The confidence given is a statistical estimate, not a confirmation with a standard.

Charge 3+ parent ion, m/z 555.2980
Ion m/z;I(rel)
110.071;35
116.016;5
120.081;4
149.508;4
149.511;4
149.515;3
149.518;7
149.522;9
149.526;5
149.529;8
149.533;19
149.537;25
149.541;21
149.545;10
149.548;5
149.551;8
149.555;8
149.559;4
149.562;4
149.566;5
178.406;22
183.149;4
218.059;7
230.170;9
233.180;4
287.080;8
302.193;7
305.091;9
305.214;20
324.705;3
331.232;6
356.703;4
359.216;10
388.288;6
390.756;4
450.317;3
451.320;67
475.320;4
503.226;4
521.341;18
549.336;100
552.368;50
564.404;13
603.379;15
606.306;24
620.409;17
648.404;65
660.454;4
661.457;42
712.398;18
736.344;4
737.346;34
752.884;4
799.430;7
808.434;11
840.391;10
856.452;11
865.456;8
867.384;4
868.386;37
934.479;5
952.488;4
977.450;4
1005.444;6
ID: (+304.21)-PFVC(+57.02)GSC(+57.02)TK(+304.21)
Match confidence: 99%
Next best: n/a
Mods: a TMTpro tag on the N-terminus, carbamidomethylation on C4, carbamidomethylation on C7 and a TMTpro tag on K9
Precursor error: +0.2 ppm
Matched intensity: 48%
Protein's organism: Homo sapiens
Measured neutral mass: 1662.872 Da
Assignments: 120.081 -> F immonium | 218.059 -> int. C(+57.02)G | 287.080 -> int. C(+57.02)GS-H2O | 305.091 -> int. C(+57.02)GS | 305.214 -> tag ion | 356.703 -> y(3)++ | 451.320 -> y(1) | 521.341 -> a(2) | 549.336 -> b(2) | 552.368 -> y(2) | 620.409 -> a(3) | 648.404 -> b(3) | 712.398 -> y(3) | 799.430 -> y(4) | 808.434 -> b(4) | 856.452 -> y(5) | 865.456 -> b(5) | 934.479 -> b(6)-H2O | 952.488 -> b(6)

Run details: The sample material stems from Homo sapiens. Cells lysed in 8 M urea/EPPS, reduced (TCEP), alkylated (iodoacetamide), methanol-chloroform precipitated, trypsin digested, TMT labelled and fractionated; analysed on Orbitrap Fusion Lumos. The protease used was trypsin. The instrument in this experiment was Orbitrap Fusion Lumos; ions were fragmented by HCD.